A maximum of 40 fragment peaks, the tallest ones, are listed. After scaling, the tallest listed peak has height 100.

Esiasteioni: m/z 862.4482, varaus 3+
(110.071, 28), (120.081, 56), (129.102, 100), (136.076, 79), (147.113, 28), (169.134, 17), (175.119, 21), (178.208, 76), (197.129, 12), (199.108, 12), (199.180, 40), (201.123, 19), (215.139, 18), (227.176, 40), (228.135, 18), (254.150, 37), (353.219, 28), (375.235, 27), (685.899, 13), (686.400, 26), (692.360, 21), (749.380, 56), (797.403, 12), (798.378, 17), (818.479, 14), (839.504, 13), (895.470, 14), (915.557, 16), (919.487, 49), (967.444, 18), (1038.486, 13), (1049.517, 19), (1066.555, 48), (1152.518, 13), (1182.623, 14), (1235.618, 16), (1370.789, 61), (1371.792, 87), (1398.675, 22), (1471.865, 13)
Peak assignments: no ion series assigned
Proposed peptide: no peptide assigned

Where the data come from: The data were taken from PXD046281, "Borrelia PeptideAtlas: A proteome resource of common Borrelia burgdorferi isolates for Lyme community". The sample was prepared from Borreliella burgdorferi. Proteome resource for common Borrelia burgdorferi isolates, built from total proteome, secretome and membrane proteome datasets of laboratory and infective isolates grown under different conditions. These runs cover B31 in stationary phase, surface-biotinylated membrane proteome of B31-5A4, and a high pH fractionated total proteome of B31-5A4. Sample conditions: run type: fraction series; strain: B31-5A4; extract: total proteome, high pH reversed-phase fractionation; fraction: fraction 9.